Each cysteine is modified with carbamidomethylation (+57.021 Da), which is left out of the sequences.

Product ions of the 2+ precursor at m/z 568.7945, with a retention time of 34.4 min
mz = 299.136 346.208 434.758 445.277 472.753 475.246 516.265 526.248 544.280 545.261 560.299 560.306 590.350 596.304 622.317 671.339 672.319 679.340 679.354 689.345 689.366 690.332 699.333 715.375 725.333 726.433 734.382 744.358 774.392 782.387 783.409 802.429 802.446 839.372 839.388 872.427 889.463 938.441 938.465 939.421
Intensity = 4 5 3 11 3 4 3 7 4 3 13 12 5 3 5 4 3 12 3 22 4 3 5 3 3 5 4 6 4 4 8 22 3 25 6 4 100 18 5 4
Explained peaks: 475.25 = y5 | 622.32 = y6 +F | 679.34 = y7 +G | 839.37 = y8 +C | 938.44 = y9 +V
Candidate peptides:
1. VVVCGFGDVGK | confident, 99%
Mods: only the fixed ones
Calculated mass: 1135.5696 Da
Error: +4.3 ppm
Intensity explained: 18%
Protein: Adenosylhomocysteinase (ahcY, A0A3M7TG64)
Taxon: Chryseobacterium nematophagum
Precursor neutral mass: 1135.574 Da
Residues the ladder does not order: G7-K11

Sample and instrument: Organism of origin: Chryseobacterium nematophagum. Conditions of this sample: material: culture supernatant (secreted proteins); time: overnight culture; extract: TCA precipitation. Peptides were produced with trypsin as the protease. Data were collected on timsTOF HT.